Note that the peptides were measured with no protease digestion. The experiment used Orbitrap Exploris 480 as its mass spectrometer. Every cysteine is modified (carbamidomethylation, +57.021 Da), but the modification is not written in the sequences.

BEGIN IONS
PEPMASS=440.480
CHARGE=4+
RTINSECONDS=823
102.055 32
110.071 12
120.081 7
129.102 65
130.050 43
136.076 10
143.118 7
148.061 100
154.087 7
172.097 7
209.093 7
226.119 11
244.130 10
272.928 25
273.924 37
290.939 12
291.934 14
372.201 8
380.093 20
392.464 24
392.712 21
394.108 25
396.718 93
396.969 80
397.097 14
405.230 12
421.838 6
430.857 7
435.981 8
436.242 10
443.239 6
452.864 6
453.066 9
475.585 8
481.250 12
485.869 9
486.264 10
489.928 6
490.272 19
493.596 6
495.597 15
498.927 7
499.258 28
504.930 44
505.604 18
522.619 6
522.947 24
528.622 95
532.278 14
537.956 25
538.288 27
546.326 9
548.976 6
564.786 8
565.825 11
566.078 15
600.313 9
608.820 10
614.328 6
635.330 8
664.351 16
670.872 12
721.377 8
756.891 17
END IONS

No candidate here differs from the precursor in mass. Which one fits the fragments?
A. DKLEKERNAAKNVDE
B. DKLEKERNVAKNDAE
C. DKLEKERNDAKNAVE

Candidate C.

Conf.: very strong, 98%
Peaks accounted for: y1 at 148.061, b2 at 244.130, b4 at 486.264, b6++ at 372.201, b9++ at 564.786, b10++ at 600.313, b11++ at 664.351, b11+++ at 443.239, b12++ at 721.377, b12+++ at 481.250, b13++ at 756.891, b13+++ at 504.930, b14+++ at 537.956, y1-H2O at 130.050, b2-H2O at 226.119, p-H2O++++ at 435.981, immonium E at 102.055, b14+++ isotope at 538.288